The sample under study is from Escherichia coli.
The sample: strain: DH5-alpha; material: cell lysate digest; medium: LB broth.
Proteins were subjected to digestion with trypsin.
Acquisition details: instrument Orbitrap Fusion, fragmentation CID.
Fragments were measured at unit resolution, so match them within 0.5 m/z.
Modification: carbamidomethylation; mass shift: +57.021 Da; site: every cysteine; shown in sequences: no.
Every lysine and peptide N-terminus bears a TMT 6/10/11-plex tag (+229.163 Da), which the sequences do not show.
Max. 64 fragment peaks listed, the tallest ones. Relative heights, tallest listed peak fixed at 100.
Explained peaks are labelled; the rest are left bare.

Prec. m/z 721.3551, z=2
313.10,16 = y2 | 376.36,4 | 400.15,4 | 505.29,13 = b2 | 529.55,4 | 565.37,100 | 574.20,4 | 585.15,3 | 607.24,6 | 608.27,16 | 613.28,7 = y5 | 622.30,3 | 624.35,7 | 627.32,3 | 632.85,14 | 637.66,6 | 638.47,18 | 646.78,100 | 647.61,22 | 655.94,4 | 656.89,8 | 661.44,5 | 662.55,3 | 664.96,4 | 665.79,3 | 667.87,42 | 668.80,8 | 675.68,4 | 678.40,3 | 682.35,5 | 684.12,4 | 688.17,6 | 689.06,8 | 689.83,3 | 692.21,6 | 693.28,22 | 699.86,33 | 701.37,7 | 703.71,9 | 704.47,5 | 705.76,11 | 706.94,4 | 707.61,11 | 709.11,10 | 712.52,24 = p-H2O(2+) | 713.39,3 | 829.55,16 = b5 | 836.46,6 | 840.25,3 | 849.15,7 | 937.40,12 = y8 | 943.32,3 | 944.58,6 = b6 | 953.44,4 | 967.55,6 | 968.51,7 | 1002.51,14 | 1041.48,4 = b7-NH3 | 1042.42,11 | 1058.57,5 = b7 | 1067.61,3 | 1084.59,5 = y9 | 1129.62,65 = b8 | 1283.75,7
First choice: QFPNIDNAYM
Match probability: 0.99
Modifications: only the fixed ones
Chemical formula: C62[13C]4H97N14[15N]O19S
Calculated monoisotopic mass: 1440.6910 Da
Precursor error: +3.2 ppm
Matched intensity: 22%
Bond coverage: 6 of 9
Organism: Escherichia coli
Termini: one end was not made by the enzyme